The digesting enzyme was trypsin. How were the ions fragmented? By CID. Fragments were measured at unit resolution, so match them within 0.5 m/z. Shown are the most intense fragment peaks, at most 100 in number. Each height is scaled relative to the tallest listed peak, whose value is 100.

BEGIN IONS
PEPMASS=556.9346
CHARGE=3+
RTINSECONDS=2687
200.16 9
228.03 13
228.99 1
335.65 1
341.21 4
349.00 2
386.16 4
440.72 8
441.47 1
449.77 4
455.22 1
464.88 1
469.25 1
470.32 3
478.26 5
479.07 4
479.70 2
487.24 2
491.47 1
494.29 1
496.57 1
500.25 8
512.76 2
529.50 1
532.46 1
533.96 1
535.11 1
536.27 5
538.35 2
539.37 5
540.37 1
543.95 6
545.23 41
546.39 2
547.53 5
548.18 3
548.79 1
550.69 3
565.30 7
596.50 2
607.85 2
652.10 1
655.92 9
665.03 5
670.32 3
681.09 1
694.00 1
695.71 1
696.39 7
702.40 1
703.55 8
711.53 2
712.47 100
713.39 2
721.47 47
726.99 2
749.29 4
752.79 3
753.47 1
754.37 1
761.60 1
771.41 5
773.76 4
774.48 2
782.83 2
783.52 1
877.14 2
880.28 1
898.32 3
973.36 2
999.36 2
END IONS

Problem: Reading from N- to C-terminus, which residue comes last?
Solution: K (lysine).

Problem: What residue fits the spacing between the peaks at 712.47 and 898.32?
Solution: Delta = 185.85; match: tryptophan (W) (residue mass 186.08).

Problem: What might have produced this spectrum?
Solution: NIINSQTWM(+15.99)SETTK
Certainty: 0.95

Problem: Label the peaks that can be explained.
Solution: 478.26 -> y4, 565.30 -> y5, 712.47 -> y6, 898.32 -> y7, 449.77 -> y7²⁺, 500.25 -> y8²⁺, 665.03 -> y11²⁺, 721.47 -> y12²⁺, 228.03 -> b2, 341.21 -> b3, 670.32 -> b6, 771.41 -> b7, 386.16 -> b7²⁺, 548.18 -> y5-NH3, 440.72 -> y7-H2O²⁺, 655.92 -> y11-H2O²⁺, 470.32 -> b8-H2O²⁺, 543.95 -> b9-H2O²⁺, 200.16 -> a2, 713.39 -> y6+i

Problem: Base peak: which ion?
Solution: The ion y6 gives the peak at m/z 712.47; it corresponds to the last 6 residues (MSETTK), charge 1+.

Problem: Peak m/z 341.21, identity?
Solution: The peak at m/z 341.21 is the ion b3, which here means the first 3 residues (NII), charge 1+.

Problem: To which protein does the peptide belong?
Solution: Putative endopeptidase (SAMN02745229_03745, A0A1M6EM26, Butyrivibrio fibrisolvens), residues 402 to 415.